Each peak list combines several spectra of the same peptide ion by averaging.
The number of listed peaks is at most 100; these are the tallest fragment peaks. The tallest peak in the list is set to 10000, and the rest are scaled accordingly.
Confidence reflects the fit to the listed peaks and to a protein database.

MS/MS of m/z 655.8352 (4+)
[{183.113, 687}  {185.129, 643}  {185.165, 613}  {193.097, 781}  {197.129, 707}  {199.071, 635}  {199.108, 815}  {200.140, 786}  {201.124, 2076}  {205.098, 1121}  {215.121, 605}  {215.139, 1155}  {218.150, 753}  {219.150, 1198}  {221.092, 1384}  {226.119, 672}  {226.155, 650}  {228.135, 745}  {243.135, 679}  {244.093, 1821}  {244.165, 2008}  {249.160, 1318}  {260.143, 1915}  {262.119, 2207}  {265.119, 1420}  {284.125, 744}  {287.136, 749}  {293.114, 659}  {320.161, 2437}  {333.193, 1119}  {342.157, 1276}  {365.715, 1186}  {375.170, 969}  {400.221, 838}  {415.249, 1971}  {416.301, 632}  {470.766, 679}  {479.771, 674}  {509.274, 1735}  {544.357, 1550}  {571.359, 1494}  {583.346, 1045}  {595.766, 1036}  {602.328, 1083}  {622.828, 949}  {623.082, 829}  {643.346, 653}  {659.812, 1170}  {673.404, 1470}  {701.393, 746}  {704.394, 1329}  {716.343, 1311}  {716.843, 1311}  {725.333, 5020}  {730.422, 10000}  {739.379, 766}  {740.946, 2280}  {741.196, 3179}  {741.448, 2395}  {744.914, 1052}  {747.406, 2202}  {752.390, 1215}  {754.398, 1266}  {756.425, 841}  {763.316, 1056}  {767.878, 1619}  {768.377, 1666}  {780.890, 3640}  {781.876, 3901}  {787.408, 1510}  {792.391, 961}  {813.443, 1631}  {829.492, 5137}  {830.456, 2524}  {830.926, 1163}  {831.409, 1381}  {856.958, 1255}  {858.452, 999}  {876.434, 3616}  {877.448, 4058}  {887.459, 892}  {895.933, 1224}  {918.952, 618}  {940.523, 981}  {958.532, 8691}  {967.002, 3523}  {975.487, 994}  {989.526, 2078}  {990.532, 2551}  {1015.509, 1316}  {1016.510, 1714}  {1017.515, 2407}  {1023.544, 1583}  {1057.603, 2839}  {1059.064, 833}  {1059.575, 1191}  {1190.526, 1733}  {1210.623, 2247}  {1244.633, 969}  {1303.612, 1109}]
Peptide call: MKDGAALGYSHGFN[Deamidated]IVEVGEQIRK (99%)
Modified residues: deamidation on N14 | Molecular formula: C115H182N32O36S | Bond coverage: 10 of 23 | Taxon: Escherichia coli
Ion assignments: {"416.301": "y3", "544.357": "y4", "673.404": "y5", "730.422": "y6", "365.715": "y6(2+)", "829.492": "y7", "415.249": "y7(2+)", "958.532": "y8", "479.771": "y8(2+)", "1057.603": "y9", "623.082": "y23(4+)", "260.143": "b2", "375.170": "b3", "200.140": "y3-NH3(2+)", "940.523": "y8-H2O", "470.766": "y8-H2O(2+)", "244.093": "internal DGA", "342.157": "internal HGF"}

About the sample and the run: Taxon: Escherichia coli. Ions fragmented via HCD.